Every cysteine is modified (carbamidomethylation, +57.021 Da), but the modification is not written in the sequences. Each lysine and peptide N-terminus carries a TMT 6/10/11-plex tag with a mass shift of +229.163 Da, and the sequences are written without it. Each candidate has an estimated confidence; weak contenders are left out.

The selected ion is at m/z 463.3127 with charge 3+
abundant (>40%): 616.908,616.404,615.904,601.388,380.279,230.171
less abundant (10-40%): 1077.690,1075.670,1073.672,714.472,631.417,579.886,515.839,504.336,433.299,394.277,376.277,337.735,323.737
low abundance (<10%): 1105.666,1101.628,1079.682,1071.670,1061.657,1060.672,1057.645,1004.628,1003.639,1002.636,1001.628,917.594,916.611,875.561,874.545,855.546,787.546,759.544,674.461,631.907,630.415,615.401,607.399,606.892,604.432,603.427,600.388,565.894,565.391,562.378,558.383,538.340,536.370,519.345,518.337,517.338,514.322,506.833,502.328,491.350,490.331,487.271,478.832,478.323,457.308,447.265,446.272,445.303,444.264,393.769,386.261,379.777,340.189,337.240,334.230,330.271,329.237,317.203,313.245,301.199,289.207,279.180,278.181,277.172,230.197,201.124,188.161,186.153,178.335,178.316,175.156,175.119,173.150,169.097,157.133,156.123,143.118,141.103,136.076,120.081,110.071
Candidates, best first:
1. SKLPAGK [0.99]
Modifications: only the fixed ones; Theoretical neutral mass: 1386.9167 Da; Share of listed intensity explained: 33%; Bond coverage: 6 of 6; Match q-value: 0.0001; Order not shown by the fragments: none
Assignments: 230.171 whole tag, 289.207 a1, 301.199 y4(2+), 317.203 b1, 337.735 b2(2+), 376.277 y1, 394.277 b3(2+), 433.299 y2, 457.308 precursor-18(3+), 478.323 b5(2+), 504.336 y3, 506.833 b6(2+), 536.370 y6(2+), 601.388 y4, 674.461 b2, 714.472 y5, 787.546 b3

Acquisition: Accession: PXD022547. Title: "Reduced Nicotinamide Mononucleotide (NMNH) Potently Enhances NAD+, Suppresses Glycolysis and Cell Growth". Species of origin: Homo sapiens. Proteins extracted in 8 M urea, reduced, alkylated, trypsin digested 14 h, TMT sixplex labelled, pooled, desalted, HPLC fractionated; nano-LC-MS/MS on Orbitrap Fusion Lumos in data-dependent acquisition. The sample: material: cultured cells. Protein digestion was performed with trypsin. The instrument in this experiment was Orbitrap Fusion Lumos; ions were fragmented by HCD.